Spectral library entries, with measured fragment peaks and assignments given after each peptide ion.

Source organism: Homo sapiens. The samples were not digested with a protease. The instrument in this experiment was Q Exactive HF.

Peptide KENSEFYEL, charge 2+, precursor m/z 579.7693
102.055 | 15.8 <imm. E>
120.081 | 16.2 <imm. F>
129.103 | 33.2
132.102 | 36.2 <y1>
136.076 | 53.1 <imm. Y>
143.118 | 5.9
178.153 | 8.0
197.129 | 11.5
243.135 | 53.5 <y2-18>
261.145 | 7.1 <y2>
293.114 | 16.1 <int YE>
315.167 | 7.0
331.100 | 9.7
346.144 | 6.3
364.155 | 16.5
561.377 | 9.2
571.334 | 22.0
588.264 | 20.1 <b5>
707.339 | 7.4 <a6>
717.322 | 11.2 <b6-18>
735.334 | 100.0 <b6>
768.371 | 13.4
796.365 | 55.2
816.337 | 8.3
870.401 | 15.2 <a7>
880.385 | 10.6 <b7-18>
881.375 | 9.8 <b7-17>
898.397 | 98.5 <b7>
915.406 | 20.4
994.466 | 12.7
1009.428 | 7.2 <b8-18>
1010.419 | 6.5 <b8-17>
1027.439 | 73.4 <b8>
1028.493 | 6.7
1056.607 | 34.4
1058.613 | 8.0
1141.502 | 9.4
1157.682 | 57.7
1158.634 | 25.5
1158.732 | 23.5
Confidence: very high

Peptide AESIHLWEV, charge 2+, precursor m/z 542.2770
102.055 | 16.4 <imm. E>
110.072 | 16.5 <imm. H>
118.087 | 34.8 <y1>
120.081 | 25.4
129.103 | 77.1
130.065 | 16.3
136.076 | 20.3
155.082 | 17.5
157.134 | 13.5
173.093 | 63.9 <a2>
178.154 | 47.8
201.087 | 39.3 <b2>
229.119 | 40.5 <y2-18>
329.183 | 14.8
338.183 | 25.5 <int SIH>
383.209 | 13.0
451.268 | 31.4 <int SIHL>
452.202 | 20.3
458.202 | 11.7
538.264 | 17.5 <b5>
550.129 | 15.9
557.304 | 14.3
566.274 | 15.3 <int HLWE>
576.125 | 19.3
611.277 | 13.4
623.353 | 12.8 <a6>
637.348 | 22.0
651.348 | 53.4 <b6>
656.860 | 11.7
670.860 | 14.0
742.057 | 11.7
747.445 | 13.5
766.174 | 13.1
766.391 | 66.5
766.873 | 12.3
809.434 | 35.3 <a7>
819.415 | 12.7 <b7-18>
837.424 | 63.6 <b7>
883.470 | 42.5 <y7>
966.470 | 100.0 <b8>
Confidence: very high

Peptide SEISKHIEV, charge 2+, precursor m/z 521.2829
110.072 | 10.3 <imm. H>
120.081 | 6.8
129.103 | 85.6
143.118 | 6.7
178.152 | 13.7
189.087 | 15.8 <a2>
200.140 | 5.9
217.082 | 24.4 <b2>
226.156 | 17.3
229.119 | 13.9 <y2-18>
243.135 | 6.0
376.725 | 4.9
413.247 | 6.1 <y7(2+)>
455.255 | 5.5
466.279 | 9.0 <int ISKH>
514.809 | 7.9
516.516 | 5.7
518.332 | 6.2
554.671 | 6.4
577.144 | 5.7
589.997 | 7.4
595.321 | 7.7
601.603 | 6.3
601.802 | 6.1
625.368 | 6.2 <y5>
631.124 | 4.9
636.666 | 7.1
664.343 | 19.2 <b6-18>
682.354 | 9.1 <b6>
708.406 | 8.7
712.401 | 30.8 <y6>
772.445 | 5.2
795.439 | 19.5 <b7>
825.486 | 30.7 <y7>
840.322 | 8.7
870.496 | 29.3
924.480 | 30.4 <b8>
1041.559 | 100.0 <precursor>
1041.600 | 27.2
1042.637 | 16.0
Confidence: very high

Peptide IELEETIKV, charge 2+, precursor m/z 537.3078
110.072 | 1.8
120.081 | 4.3
129.103 | 15.7
136.076 | 4.3
178.151 | 3.4
182.082 | 2.2
215.140 | 21.9 <a2>
243.135 | 38.2 <b2>
246.182 | 6.2 <y2>
265.119 | 2.1
293.114 | 13.4
356.219 | 2.8 <b3>
406.199 | 5.1
455.215 | 2.5
460.315 | 1.9 <y4>
489.366 | 8.6
540.840 | 2.0
550.029 | 2.2
568.300 | 3.0
586.311 | 2.5
589.357 | 6.8 <y5>
630.386 | 3.8
662.837 | 2.0
677.339 | 2.2
697.344 | 4.9 <b6-18>
715.354 | 4.1 <b6>
718.401 | 18.0 <y6>
810.427 | 3.9 <b7-18>
813.474 | 2.4 <y7-18>
828.438 | 2.3 <b7>
830.466 | 2.6
831.485 | 100.0 <y7>
942.516 | 6.2 <y8-18>
956.531 | 2.1 <b8>
960.528 | 40.5 <y8>
1039.604 | 2.0
1055.607 | 3.8
1073.614 | 36.3 <precursor>
1096.861 | 3.6
1122.529 | 3.1
Confidence: very high

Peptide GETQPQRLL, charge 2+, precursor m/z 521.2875
129.103 | 11.7
136.076 | 34.6
147.077 | 3.6
159.077 | 5.1 <a2>
175.072 | 3.8
178.153 | 4.3
187.072 | 8.5 <b2>
212.104 | 2.0
230.114 | 12.4
237.156 | 2.2
270.109 | 3.7 <b3-18>
287.136 | 5.0
288.120 | 3.4 <b3>
305.147 | 1.9
320.125 | 6.0
351.697 | 4.1
365.219 | 2.8
370.181 | 3.0
398.168 | 4.9 <b4-18>
401.288 | 3.0 <y3>
425.171 | 5.9
506.266 | 3.4
529.347 | 2.2 <y4>
606.338 | 4.4
626.400 | 100.0 <y5>
702.387 | 16.0
703.391 | 65.2
736.449 | 3.3
737.432 | 2.6 <y6-17>
754.459 | 8.7 <y6>
777.428 | 3.8
797.392 | 2.7 <b7>
837.496 | 2.9 <y7-18>
855.506 | 10.6 <y7>
866.455 | 27.5
1006.534 | 6.3
1022.506 | 2.5
1023.561 | 5.6
1040.663 | 6.4
1116.545 | 3.1
Confidence: very high